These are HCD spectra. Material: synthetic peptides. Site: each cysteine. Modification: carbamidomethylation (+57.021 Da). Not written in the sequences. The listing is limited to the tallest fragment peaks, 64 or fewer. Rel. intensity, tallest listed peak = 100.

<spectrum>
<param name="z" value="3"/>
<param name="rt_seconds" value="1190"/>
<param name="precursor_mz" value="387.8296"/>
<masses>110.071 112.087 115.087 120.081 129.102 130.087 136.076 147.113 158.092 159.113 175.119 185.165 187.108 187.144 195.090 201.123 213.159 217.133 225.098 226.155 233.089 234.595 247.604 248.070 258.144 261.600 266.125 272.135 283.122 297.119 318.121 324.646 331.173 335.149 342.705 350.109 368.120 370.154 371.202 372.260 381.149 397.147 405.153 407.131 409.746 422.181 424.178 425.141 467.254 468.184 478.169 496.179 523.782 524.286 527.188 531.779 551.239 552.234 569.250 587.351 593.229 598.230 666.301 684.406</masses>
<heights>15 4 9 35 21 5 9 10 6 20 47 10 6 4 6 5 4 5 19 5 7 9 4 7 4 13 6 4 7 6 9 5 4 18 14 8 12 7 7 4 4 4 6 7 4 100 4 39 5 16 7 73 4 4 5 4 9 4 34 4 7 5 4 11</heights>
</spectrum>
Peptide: DDHGAPFSCR
Estimated confidence: 99%
Lower-ranked matches: none found
Chemical formula: C47H68N16O17S
Calculated monoisotopic mass: 1160.4669 Da
Mass error: +0.1 ppm
Matched peaks: {"imm(H)": 110.071, "imm(R-NH3)": 112.087, "imm(F)": 120.081, "y1-NH3": 158.092, "y1": 175.119, "internal HG": 195.090, "internal SC": 248.070, "internal HGA": 266.125, "b6 2+": 297.119, "y2-NH3": 318.121, "y5-H2O 2+": 324.646, "y2": 335.149, "b3-H2O": 350.109, "b3": 368.120, "internal DHGA": 381.149, "a4": 397.147, "y3-NH3": 405.153, "b4-H2O": 407.131, "y3": 422.181, "b4": 425.141, "a5": 468.184, "b5-H2O": 478.169, "b5": 496.179, "y4-H2O": 551.239, "y4": 569.250, "b6": 593.229, "y5": 666.301}